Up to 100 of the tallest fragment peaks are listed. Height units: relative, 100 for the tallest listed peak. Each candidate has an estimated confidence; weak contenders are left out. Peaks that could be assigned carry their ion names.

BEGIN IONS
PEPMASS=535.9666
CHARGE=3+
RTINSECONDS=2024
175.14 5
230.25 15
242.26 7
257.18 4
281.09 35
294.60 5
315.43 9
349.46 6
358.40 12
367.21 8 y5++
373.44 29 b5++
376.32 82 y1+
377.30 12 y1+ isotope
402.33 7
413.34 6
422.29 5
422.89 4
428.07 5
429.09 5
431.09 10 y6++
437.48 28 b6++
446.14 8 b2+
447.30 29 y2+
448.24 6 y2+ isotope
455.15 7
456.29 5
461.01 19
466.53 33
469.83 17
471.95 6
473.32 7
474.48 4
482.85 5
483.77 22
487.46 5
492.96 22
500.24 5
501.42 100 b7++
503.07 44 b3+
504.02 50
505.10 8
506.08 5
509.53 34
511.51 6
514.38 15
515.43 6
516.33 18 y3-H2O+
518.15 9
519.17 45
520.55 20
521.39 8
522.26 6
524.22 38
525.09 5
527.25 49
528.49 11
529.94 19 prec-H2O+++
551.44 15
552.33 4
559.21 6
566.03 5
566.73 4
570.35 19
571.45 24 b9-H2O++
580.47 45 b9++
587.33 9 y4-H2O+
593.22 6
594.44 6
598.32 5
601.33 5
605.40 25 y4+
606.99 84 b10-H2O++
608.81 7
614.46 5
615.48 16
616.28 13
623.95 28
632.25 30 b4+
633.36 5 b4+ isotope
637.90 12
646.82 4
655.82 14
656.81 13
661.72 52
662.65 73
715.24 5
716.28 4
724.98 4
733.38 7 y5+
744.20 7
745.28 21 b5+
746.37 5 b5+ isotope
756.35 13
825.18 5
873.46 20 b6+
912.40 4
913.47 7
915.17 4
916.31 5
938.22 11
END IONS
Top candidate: [TMT6plex]-SEGELQQASAK[TMT6plex], probability 99%
Mods: a TMT 6/10/11-plex tag on the N-terminus and a TMT 6/10/11-plex tag on K11 | Formula: C62[13C]8H118N16[15N]2O24 | Mass error: +0.3 ppm | Bond coverage: 8 of 10 | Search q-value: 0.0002 | Protein: Golgin subfamily A member 4 (GOLGA4, Q13439) | Protein positions: 789-799 | Organism: Homo sapiens | Precursor neutral mass: 1604.878 Da

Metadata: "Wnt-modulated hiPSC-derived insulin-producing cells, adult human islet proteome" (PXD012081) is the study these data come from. organism=Homo sapiens. Sample details: run type: fraction series; material: hiPSC-derived pancreatic endocrine cells and adult pancreatic islets (mixed in TMT pool); extract: basic pH reversed-phase peptide fraction. Digestion enzyme: trypsin. MS2 spectra: CID, acquired on Orbitrap Fusion. Fragments were measured at unit resolution, so match them within 0.5 m/z.